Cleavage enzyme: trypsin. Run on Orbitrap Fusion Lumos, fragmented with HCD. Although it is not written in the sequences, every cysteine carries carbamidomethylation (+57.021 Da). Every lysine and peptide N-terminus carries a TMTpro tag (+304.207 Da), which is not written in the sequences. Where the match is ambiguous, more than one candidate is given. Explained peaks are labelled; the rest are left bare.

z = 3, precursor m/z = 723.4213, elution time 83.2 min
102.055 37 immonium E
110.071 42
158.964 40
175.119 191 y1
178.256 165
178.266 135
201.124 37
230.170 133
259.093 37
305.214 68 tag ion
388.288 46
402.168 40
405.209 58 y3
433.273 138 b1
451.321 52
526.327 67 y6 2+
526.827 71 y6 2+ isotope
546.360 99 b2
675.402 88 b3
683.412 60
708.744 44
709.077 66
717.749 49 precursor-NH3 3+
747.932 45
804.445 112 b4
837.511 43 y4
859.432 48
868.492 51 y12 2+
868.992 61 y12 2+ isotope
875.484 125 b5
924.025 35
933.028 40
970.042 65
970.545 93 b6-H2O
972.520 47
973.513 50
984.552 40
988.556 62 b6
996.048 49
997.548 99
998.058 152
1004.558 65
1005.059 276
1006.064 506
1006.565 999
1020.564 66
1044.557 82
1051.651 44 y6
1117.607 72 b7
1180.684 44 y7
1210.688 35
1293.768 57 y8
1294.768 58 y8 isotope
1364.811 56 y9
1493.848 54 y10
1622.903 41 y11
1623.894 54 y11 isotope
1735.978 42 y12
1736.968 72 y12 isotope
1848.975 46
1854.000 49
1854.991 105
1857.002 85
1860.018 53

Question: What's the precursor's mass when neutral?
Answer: Result 2167.242 Da; calc: (m/z − 1.00728) × 3.

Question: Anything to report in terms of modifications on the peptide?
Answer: Modifications to report: none.

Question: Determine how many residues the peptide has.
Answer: Residues: 13.

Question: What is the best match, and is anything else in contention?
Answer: QLEEALETLKTER - confident

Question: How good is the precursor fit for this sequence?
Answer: theoretical_mz=723.4188; error=+3.5 ppm.